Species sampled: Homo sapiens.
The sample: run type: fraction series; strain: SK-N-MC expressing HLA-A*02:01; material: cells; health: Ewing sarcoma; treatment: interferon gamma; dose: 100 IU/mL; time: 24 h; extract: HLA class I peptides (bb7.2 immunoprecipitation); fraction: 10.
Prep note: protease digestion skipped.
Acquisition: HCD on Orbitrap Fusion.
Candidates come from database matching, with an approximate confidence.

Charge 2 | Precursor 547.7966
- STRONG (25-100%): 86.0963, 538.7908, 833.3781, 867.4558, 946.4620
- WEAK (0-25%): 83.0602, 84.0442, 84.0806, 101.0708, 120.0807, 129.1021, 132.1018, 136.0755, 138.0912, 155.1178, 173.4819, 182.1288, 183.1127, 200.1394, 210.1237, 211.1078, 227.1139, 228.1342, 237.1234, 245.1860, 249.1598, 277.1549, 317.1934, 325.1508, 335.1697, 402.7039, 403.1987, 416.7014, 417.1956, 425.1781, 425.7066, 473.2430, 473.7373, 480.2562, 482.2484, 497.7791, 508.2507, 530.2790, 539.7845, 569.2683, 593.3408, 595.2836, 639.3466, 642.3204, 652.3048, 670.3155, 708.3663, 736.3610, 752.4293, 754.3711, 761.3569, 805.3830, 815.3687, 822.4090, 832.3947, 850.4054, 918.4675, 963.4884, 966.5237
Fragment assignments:
84.0442  imm Q-NH3
86.0963  imm L/I
101.0708  a1
132.1018  y1
136.0755  imm Y
200.1394  a2
210.1237  b2-H2O
211.1078  b2-NH3
228.1342  b2
245.1860  y2
249.1598  int(YL-CO)
277.1549  int(YL)
325.1508  b3-H2O
335.1697  b6-H2O++
416.7014  b7-H2O++
417.1956  b7-NH3++
425.7066  b7++
473.2430  b8-H2O++
473.7373  b8-NH3++
482.2484  b8++
508.2507  int(SRTY)
538.7908  parent-H2O++
569.2683  b5-NH3
670.3155  b6-NH3
752.4293  y6
822.4090  a7
832.3947  b7-H2O
833.3781  b7-NH3
850.4054  b7
867.4558  y7
946.4620  b8-NH3
963.4884  b8
966.5237  y8
Ranked matches:
1) QVDSRTYLL: 99%
Formula: C48H79N13O16
Monoisotopic mass: 1093.5768 Da
Matched intensity: 77%
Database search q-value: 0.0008
Protein's organism: Homo sapiens
Residues the ladder does not order: S4-Y7